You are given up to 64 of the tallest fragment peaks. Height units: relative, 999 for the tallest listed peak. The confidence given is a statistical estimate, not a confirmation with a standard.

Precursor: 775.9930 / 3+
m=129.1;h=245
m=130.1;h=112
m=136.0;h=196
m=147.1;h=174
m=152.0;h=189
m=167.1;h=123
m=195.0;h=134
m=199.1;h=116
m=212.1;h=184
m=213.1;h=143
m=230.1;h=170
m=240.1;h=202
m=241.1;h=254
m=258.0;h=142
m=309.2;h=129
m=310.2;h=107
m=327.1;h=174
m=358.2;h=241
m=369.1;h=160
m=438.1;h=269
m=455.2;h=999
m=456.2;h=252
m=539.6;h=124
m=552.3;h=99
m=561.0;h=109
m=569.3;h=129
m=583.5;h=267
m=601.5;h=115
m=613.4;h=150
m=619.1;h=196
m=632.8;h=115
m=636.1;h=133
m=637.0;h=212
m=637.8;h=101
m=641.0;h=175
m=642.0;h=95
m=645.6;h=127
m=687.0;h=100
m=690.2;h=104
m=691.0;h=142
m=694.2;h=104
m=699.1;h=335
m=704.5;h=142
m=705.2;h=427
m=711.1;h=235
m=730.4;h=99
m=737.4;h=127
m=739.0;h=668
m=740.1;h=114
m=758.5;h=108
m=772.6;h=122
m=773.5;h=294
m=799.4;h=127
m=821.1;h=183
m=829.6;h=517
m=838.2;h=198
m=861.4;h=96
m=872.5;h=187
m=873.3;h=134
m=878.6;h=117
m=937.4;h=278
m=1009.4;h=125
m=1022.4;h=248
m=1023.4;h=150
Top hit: QEES[Phospho]ES[Phospho]PVDRPLTENPPNK
Certainty: 0.99
Other candidates: none in contention
Mods: phosphorylation on S4 and phosphorylation on S6 | Formula: C90H146N26O42P2 | Precursor error: +0.4 ppm | Explained intensity: 34% | Cleavages seen: 10 of 18 | Protein match: SRSF protein kinase 1 (Srpk1, O70551) | Location: 306-324 | Species: Mus musculus
Identified fragments: y1-H2O = 129.1, y1 = 147.1, a2 = 230.1, b2-H2O = 240.1, b2-NH3 = 241.1, b2 = 258.0, y3 = 358.2, b3-H2O = 369.1, y4 = 455.2, y5-NH3 = 552.3, y5 = 569.3, y10++ = 583.5, y11++ = 641.0, y13++ = 739.0, y7 = 799.4, y9 = 1009.4

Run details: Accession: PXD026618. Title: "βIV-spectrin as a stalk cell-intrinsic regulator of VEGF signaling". Species of origin: Mus musculus. Sample details: material: endothelial cells; extract: phosphopeptide enrichment, TiO2. The instrument used was Orbitrap Fusion Lumos. Low-resolution MS/MS; allow 0.5 m/z on fragment masses.